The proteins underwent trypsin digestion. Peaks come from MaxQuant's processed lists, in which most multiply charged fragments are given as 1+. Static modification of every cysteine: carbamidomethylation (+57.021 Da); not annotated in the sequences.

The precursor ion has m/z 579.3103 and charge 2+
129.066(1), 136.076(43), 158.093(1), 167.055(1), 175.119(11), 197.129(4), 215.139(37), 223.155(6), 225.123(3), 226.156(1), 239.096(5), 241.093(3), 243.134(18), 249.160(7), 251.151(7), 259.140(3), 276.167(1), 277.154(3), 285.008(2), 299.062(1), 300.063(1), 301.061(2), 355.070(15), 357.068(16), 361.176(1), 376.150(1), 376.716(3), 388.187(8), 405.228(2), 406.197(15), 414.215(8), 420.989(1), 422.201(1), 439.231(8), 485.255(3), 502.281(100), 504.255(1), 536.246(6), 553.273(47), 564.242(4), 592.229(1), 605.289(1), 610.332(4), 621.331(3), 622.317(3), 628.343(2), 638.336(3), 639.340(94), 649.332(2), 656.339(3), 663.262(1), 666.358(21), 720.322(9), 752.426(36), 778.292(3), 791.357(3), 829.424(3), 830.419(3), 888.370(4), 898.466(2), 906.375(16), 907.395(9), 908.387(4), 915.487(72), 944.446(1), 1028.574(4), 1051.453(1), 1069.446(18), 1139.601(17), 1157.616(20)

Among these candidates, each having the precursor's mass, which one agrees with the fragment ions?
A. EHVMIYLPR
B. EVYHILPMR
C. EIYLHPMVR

EIYLHPMVR, labeled C. Matched b and y ions by option: 2 for A, 2 for B and 11 for C.

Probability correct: 0.99
Fragment ions: 136.076 immonium Y, 158.093 y1-NH3, 175.119 y1, 215.139 a2, 223.155 internal LH-CO, 225.123 b2-H2O, 243.134 b2, 249.160 internal IY-CO, 251.151 internal LH, 277.154 internal IY, 376.716 y6 2+, 388.187 b3-H2O, 405.228 y3, 406.197 b3, 414.215 internal YLH, 485.255 y4-NH3, 502.281 y4, 622.317 y5-NH3, 628.343 a5, 638.336 b5-H2O, 639.340 y5, 656.339 b5, 752.426 y6, 898.466 y7-NH3, 915.487 y7, 1028.574 y8, 1157.616 parent